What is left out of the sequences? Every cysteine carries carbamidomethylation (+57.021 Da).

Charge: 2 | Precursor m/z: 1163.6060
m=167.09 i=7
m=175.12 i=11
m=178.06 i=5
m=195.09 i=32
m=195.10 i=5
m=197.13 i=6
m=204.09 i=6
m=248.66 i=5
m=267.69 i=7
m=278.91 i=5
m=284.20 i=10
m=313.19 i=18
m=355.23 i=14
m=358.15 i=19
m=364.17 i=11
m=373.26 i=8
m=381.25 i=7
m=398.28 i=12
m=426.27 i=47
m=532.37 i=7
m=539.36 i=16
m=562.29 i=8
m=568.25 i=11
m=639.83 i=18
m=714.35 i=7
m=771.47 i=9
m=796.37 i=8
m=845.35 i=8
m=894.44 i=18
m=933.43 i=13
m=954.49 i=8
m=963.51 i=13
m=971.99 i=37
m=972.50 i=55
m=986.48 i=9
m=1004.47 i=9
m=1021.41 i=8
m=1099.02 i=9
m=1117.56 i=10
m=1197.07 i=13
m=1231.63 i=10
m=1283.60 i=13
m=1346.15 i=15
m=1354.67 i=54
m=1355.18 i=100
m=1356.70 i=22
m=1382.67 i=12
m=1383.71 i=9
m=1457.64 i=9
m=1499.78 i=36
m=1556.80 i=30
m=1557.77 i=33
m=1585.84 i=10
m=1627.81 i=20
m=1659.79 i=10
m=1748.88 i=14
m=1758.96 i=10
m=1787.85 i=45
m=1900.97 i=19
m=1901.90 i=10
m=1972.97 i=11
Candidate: GLIAAICAGPTALLAHEVGFGCK [almost certain, 99%]
Modified residues: only the fixed ones | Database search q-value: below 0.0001 | Source protein: Parkinson disease protein 7 homolog (Park7, Q99LX0) | Species: Mus musculus | Stretches of unproven order: G1-I3, P10-L13, E17-V18, G19-F20, G21-K23
Identified fragments:
m=167.09 i=7 unknown
m=175.12 i=11 unknown
m=178.06 i=5 unknown
m=195.09 i=32 unknown
m=195.10 i=5 unknown
m=197.13 i=6 unknown
m=204.09 i=6 unknown
m=248.66 i=5 unknown
m=267.69 i=7 unknown
m=278.91 i=5 unknown
m=284.20 i=10 b3+
m=313.19 i=18 unknown
m=355.23 i=14 b4+
m=358.15 i=19 unknown
m=364.17 i=11 y3+
m=373.26 i=8 unknown
m=381.25 i=7 unknown
m=398.28 i=12 a5+
m=426.27 i=47 b5+
m=532.37 i=7 unknown
m=539.36 i=16 b6+
m=562.29 i=8 unknown
m=568.25 i=11 y5+
m=639.83 i=18 unknown
m=714.35 i=7 unknown
m=771.47 i=9 unknown
m=796.37 i=8 y7+
m=845.35 i=8 unknown
m=894.44 i=18 y17++
m=933.43 i=13 y8+
m=954.49 i=8 unknown
m=963.51 i=13 unknown
m=971.99 i=37 unknown
m=972.50 i=55 unknown
m=986.48 i=9 y19++
m=1004.47 i=9 y9+
m=1021.41 i=8 unknown
m=1099.02 i=9 unknown
m=1117.56 i=10 y10+
m=1197.07 i=13 unknown
m=1231.63 i=10 unknown
m=1283.60 i=13 unknown
m=1346.15 i=15 unknown
m=1354.67 i=54 unknown
m=1355.18 i=100 unknown
m=1356.70 i=22 unknown
m=1382.67 i=12 unknown
m=1383.71 i=9 unknown
m=1457.64 i=9 unknown
m=1499.78 i=36 y14+
m=1556.80 i=30 y15+
m=1557.77 i=33 unknown
m=1585.84 i=10 unknown
m=1627.81 i=20 y16+
m=1659.79 i=10 unknown
m=1748.88 i=14 unknown
m=1758.96 i=10 b18+
m=1787.85 i=45 y17+
m=1900.97 i=19 y18+
m=1901.90 i=10 unknown
m=1972.97 i=11 unknown

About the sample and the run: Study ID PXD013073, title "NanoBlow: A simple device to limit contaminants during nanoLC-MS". Sample: Mus musculus. Whole mouse brain lysed in SDC, reduced/alkylated, trypsin digested, HLB-SPE cleanup; Easy-nLC 1000 with 7 cm C18-AQ column, 12 or 120 min gradients, Q Exactive positive mode, top-15 DDA HCD. Proteins were proteolysed with trypsin. MS instrument: Q Exactive | fragmentation: HCD.